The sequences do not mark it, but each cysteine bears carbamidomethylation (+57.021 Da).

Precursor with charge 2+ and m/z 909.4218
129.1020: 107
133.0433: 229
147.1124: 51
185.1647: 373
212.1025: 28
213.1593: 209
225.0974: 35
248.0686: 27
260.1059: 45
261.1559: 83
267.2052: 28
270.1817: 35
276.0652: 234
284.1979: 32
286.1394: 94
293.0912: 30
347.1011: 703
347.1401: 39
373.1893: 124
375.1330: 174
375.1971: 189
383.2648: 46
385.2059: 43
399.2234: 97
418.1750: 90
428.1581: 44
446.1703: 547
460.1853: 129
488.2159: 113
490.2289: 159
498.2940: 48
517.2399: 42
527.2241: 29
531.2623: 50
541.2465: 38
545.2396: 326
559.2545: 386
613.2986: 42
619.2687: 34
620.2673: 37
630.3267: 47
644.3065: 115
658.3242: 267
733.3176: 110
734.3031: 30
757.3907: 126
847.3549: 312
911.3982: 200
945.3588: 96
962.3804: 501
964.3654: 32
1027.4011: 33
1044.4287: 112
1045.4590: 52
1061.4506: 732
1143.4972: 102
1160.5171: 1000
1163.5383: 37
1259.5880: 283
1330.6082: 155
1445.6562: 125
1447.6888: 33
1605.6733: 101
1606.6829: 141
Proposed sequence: IVCDAVVVDNNEDNNK (0.99)
Mods: only the fixed ones | Cleavages seen: 14 of 15 | Protein: serine--tRNA ligase (GL50803_00101501, A8B2X0) | Neutral mass: 1816.829 Da | Specificity: one end was not made by the enzyme
Fragment annotation: 129.1020 = y1-H2O+, 133.0433 = Imm-C(cam), 147.1124 = y1+, 185.1647 = a2+, 213.1593 = b2+, 248.0686 = internal CD-CO, 260.1059 = internal VC, 261.1559 = y2+, 270.1817 = internal AVV, 276.0652 = internal CD, 286.1394 = internal DAV, 347.1011 = internal CDA, 373.1893 = b3+, 375.1330 = internal VCD, 375.1971 = y3+, 385.2059 = internal DAVV, 446.1703 = internal VCDA, 488.2159 = b4+, 490.2289 = y4+, 531.2623 = a5+, 541.2465 = b5-H2O+, 559.2545 = b5+, 619.2687 = y5+, 630.3267 = a6+, 658.3242 = b6+, 733.3176 = y6+, 757.3907 = b7+, 847.3549 = y7+, 945.3588 = y8-NH3+, 962.3804 = y8+, 1044.4287 = y9-NH3+, 1061.4506 = y9+, 1143.4972 = y10-NH3+, 1160.5171 = y10+, 1259.5880 = y11+, 1330.6082 = y12+, 1445.6562 = y13+, 1605.6733 = y14+, 1606.6829 = y14+ 13C

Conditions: The material is from Giardia lamblia ATCC 50803. Sample details: material: trophozoite cells; medium: TYI-S-33; strain: WB-C6; genotype: parental, metronidazole sensitive. Protease for the digest: trypsin. Which instrument and fragmentation? Q Exactive Plus and HCD.